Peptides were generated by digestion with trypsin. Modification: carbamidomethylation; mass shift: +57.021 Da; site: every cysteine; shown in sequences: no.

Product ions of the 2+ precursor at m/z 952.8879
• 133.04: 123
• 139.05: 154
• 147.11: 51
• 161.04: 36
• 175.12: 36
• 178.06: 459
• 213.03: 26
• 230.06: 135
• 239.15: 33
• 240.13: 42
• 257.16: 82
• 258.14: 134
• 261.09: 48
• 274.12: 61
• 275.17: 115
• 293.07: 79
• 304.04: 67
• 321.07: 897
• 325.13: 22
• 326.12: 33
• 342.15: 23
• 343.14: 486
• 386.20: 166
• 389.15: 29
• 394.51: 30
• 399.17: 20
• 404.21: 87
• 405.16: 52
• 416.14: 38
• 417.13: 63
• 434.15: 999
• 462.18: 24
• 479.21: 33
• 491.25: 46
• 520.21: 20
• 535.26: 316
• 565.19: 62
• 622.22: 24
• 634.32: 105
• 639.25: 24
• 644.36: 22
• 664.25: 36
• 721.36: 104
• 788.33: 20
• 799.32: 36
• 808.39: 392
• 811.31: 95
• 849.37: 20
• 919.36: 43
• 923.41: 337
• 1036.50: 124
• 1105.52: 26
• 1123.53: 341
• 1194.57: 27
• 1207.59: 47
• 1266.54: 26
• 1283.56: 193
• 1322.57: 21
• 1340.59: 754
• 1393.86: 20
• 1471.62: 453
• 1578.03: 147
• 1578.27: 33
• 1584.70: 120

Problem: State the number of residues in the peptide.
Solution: 16 amino acid residues.

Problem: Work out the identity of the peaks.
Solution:
mz,ion
133.04,a1
147.11,y1
257.16,y2-18
258.14,y2-17
261.09,int. ME
274.12,int. CL
275.17,y2
293.07,a2
321.07,b2
386.20,y3-18
389.15,int. MEQ
404.21,y3
405.16,int. CLM
416.14,b3-18
434.15,b3
462.18,int. CLMG
535.26,y4
565.19,b4
622.22,b5
634.32,y5
721.36,y6
808.39,y7
923.41,y8
1036.50,y9
1105.52,y10-18
1123.53,y10
1266.54,y11-17
1283.56,y11
1322.57,y12-18
1340.59,y12
1471.62,y13
1584.70,y14

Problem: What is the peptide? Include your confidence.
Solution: CCLMGCSIDSSVMEQK
Confidence: firm
Other candidates: none in contention

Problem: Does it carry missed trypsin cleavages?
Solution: None were missed.

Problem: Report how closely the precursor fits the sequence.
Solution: The calculated value is m/z 952.8876, and the resulting error is +0.3 ppm.

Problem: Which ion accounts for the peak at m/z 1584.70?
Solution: The signal at m/z 1584.70 is annotated y14: the last 14 residues (LMGCSIDSSVMEQK), charge 1+.